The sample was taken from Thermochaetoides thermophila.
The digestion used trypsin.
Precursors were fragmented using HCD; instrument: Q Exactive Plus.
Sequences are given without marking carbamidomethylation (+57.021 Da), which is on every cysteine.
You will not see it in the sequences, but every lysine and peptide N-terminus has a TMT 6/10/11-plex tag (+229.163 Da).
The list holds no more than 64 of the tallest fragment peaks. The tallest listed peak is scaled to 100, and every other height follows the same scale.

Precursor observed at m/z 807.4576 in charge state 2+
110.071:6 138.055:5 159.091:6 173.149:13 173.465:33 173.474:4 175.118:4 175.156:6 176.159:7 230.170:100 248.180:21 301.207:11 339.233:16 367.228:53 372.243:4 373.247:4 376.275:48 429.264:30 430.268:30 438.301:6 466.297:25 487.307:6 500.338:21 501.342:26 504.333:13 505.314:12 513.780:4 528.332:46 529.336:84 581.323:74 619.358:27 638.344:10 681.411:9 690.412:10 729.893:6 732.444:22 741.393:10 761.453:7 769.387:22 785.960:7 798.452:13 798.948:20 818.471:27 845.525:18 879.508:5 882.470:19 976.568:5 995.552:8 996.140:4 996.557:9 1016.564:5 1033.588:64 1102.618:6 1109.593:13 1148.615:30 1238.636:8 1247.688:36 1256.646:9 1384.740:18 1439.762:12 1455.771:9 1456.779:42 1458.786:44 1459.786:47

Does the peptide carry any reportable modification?
Yes. Reportable: deamidation on N3.

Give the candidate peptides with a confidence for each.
{"HVN[+0.9840]GMLLNEK": "firm"}

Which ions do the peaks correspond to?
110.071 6 imm(H)
138.055 5 unassigned
159.091 6 unassigned
173.149 13 unassigned
173.465 33 unassigned
173.474 4 unassigned
175.118 4 unassigned
175.156 6 unassigned
176.159 7 unassigned
230.170 100 whole tag
248.180 21 unassigned
301.207 11 unassigned
339.233 16 a1
367.228 53 b1
372.243 4 unassigned
373.247 4 unassigned
376.275 48 y1
429.264 30 unassigned
430.268 30 unassigned
438.301 6 a2
466.297 25 b2
487.307 6 y2-H2O
500.338 21 unassigned
501.342 26 unassigned
504.333 13 unassigned
505.314 12 y2
513.780 4 unassigned
528.332 46 unassigned
529.336 84 unassigned
581.323 74 b3
619.358 27 y3
638.344 10 b4
681.411 9 unassigned
690.412 10 unassigned
729.893 6 unassigned
732.444 22 y4
741.393 10 a5
761.453 7 unassigned
769.387 22 b5
785.960 7 unassigned
798.452 13 prec-H2O 2+
798.948 20 prec-NH3 2+
818.471 27 unassigned
845.525 18 y5
879.508 5 unassigned
882.470 19 b6
976.568 5 y6
995.552 8 b7
996.140 4 unassigned
996.557 9 b7 isotope
1016.564 5 y7-NH3
1033.588 64 y7
1102.618 6 unassigned
1109.593 13 b8
1148.615 30 y8
1238.636 8 b9
1247.688 36 y9
1256.646 9 unassigned
1384.740 18 unassigned
1439.762 12 unassigned
1455.771 9 unassigned
1456.779 42 unassigned
1458.786 44 unassigned
1459.786 47 unassigned

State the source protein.
Polyadenylate-binding protein (CTHT_0042990, G0SAP2, Chaetomium thermophilum), residues 215 to 224.

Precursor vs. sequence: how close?
A theoretical m/z of 807.4579 puts the error at -0.4 ppm.

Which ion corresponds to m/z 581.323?
m/z 581.323 corresponds to b3, i.e. the first 3 residues (HVN), charge 1+.